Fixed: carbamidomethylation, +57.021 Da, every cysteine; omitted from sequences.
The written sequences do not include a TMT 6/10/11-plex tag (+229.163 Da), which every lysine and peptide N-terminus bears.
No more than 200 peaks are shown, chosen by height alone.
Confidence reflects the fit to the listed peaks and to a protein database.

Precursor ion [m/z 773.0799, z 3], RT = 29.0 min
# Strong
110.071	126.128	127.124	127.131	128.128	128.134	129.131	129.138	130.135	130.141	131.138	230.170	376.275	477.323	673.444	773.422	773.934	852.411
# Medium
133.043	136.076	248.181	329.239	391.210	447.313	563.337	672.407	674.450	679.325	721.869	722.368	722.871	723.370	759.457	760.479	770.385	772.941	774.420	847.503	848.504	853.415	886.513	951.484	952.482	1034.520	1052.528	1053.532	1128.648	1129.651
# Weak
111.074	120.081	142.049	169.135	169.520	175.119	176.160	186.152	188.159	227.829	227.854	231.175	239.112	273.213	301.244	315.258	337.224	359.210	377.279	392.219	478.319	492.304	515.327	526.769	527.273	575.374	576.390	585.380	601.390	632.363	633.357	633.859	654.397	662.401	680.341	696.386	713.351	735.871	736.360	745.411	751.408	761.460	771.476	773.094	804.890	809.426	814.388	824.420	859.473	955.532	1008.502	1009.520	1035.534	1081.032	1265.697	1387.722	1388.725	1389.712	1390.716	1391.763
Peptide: VYACEVTHQ(-17.03)GLSSPVTK (70%)
Observed mass: 2316.218 Da
Explained peaks: 110.071 -> imm(H); 111.074 -> imm(H) isotope; 126.128 -> reporter; 127.124 -> reporter; 127.131 -> reporter; 128.128 -> reporter; 128.134 -> reporter; 129.131 -> reporter; 129.138 -> reporter; 130.135 -> reporter; 130.141 -> reporter; 131.138 -> reporter; 133.043 -> imm(C(cam)); 136.076 -> imm(Y); 230.170 -> intact tag; 231.175 -> intact tag isotope; 239.112 -> int(TH); 301.244 -> a1; 329.239 -> b1; 337.224 -> y4^2; 376.275 -> y1; 377.279 -> y1 isotope; 477.323 -> y2; 492.304 -> b2; 563.337 -> b3; 576.390 -> y3; 633.357 -> y10^2; 633.859 -> y10^2 isotope; 673.444 -> y4; 674.450 -> y4 isotope; 679.325 -> b10^2; 735.871 -> b11^2; 760.479 -> y5; 770.385 -> b12-H2O^2; 814.388 -> b13-NH3^2; 824.420 -> a5; 847.503 -> y6; 848.504 -> y6 isotope; 852.411 -> b5; 853.415 -> b5 isotope; 951.484 -> b6; 952.482 -> b6 isotope; 1034.520 -> b7-H2O; 1052.528 -> b7; 1053.532 -> b7 isotope; 1128.648 -> y9; 1129.651 -> y9 isotope; 1265.697 -> y10

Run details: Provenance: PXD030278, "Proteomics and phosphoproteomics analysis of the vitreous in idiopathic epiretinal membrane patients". Sample species: Homo sapiens. The sample: material: vitreous humor. The proteins were cleaved with trypsin. Acquired on Orbitrap Exploris 480 with HCD.